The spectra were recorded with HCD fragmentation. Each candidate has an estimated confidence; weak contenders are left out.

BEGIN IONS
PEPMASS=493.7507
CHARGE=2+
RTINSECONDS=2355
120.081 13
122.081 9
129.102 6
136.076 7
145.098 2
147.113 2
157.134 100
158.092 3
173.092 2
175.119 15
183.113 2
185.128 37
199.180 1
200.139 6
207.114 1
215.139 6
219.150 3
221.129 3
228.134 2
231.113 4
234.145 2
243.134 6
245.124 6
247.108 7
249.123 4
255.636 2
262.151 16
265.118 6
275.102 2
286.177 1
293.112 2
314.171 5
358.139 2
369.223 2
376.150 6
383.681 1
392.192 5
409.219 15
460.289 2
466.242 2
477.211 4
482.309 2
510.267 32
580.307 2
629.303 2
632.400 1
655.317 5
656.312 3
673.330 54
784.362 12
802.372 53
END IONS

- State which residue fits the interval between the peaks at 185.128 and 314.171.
  The peaks are 129.043 apart, matching glutamate (E) with residue mass 129.043.

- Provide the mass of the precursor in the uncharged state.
  985.487 Da, i.e. (m/z − 1.00728) × 2.

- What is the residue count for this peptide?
  A total of 8 residues.

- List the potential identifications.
  ALEYTFSR (secure)

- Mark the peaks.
  120.081 [imm. F], 136.076 [imm. Y], 157.134 [a2], 158.092 [y1-NH3], 175.119 [y1], 185.128 [b2], 215.139 [internal LE-CO], 221.129 [internal TF-CO], 231.113 [internal TF-H2O], 243.134 [internal LE], 245.124 [y2-NH3], 247.108 [internal YT-H2O], 249.123 [internal TF], 255.636 [y4(2+)], 262.151 [y2], 265.118 [internal YT], 275.102 [internal EY-H2O], 286.177 [a3], 293.112 [internal EY], 314.171 [b3], 392.192 [y3-NH3], 409.219 [y3], 510.267 [y4], 655.317 [y5-H2O], 673.330 [y5], 784.362 [y6-H2O], 802.372 [y6]

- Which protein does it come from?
  Sodium/potassium-transporting ATPase subunit beta-3 (ATP1B3, P54709), residues 90 to 97.

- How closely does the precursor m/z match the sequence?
  The deviation from the calculated m/z of 493.7507 is 0.0 ppm.

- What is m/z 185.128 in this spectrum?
  The ion at m/z 185.128 is b2, corresponding to the first 2 residues (AL), charge 1+.